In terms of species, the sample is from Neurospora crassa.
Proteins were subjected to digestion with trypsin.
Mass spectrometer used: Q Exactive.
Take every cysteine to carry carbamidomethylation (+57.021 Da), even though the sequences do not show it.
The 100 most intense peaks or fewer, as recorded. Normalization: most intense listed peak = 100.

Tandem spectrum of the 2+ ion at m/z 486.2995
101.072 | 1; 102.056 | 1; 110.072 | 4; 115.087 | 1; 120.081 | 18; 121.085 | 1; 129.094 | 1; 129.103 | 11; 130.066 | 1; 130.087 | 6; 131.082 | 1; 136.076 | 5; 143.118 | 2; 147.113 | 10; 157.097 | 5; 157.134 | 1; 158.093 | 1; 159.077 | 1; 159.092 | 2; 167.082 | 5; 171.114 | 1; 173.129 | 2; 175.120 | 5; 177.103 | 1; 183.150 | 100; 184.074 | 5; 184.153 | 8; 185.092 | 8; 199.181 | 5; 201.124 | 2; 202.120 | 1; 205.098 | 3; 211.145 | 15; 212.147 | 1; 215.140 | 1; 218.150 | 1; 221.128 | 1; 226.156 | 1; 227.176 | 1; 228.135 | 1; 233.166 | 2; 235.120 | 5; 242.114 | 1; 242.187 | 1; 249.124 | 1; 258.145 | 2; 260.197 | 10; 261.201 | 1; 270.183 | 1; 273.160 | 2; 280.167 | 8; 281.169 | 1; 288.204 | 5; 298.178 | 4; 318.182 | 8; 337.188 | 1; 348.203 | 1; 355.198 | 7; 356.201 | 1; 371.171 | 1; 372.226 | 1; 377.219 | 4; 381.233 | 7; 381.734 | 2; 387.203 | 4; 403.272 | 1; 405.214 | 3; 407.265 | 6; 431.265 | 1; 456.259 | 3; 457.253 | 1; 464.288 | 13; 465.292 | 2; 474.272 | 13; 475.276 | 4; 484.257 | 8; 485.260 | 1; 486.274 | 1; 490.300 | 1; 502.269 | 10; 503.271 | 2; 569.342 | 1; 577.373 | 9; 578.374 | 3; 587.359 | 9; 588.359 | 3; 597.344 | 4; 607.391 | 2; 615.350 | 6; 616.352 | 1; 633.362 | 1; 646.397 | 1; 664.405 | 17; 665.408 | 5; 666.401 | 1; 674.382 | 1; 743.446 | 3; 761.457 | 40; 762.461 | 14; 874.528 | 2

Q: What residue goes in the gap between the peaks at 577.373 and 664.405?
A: gap=87.032; residue=serine (S); residue mass=87.032

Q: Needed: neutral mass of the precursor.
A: Take the m/z, subtract 1.00728, multiply what remains by 2, and you get 970.584 Da.

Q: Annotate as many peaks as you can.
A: y1 at 147.113; y2 at 260.197; y3 at 407.265; y4 at 464.288; y5 at 577.373; y6 at 664.405; y7 at 761.457; y7(2+) at 381.233; b2 at 211.145; y1-H2O at 129.103; y1-NH3 at 130.087; y2-H2O at 242.187; y6-H2O at 646.397; y7-H2O at 743.446; y7-H2O(2+) at 372.226; b4-H2O at 377.219; b5-H2O at 490.300; a2 at 183.150; int(LG-CO) at 143.118; int(PS-CO) at 157.097; int(PS-H2O) at 167.082; int(LG) at 171.114; int(SL-CO) at 173.129; int(GF-CO) at 177.103; int(PS) at 185.092; int(SL) at 201.124; int(GF) at 205.098; int(SLG) at 258.145; int(LPS-H2O) at 280.167; int(LPS) at 298.178; int(LGF) at 318.182; int(PSLG) at 355.198; int(SLGF) at 405.214; int(LGFL) at 431.265; int(PSLGF) at 502.269; int(PSLGFL) at 615.350; immonium F at 120.081; immonium F iso1 at 121.085; a2 iso1 at 184.153; b2 iso1 at 212.147; y2 iso1 at 261.201; int(LPS-H2O) iso1 at 281.169; int(PSLG) iso1 at 356.201; y7(2+) iso1 at 381.734; y4 iso1 at 465.292; int(PSLGF) iso1 at 503.271; y5 iso1 at 578.374; int(PSLGFL) iso1 at 616.352; y6 iso1 at 665.408; y7 iso1 at 762.461

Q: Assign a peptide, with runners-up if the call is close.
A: PLPSLGFLK, probability 99%

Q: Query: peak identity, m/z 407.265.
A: That peak, m/z 407.265, is y3: the last 3 residues (FLK), charge 1+.

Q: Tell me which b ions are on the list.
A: b2.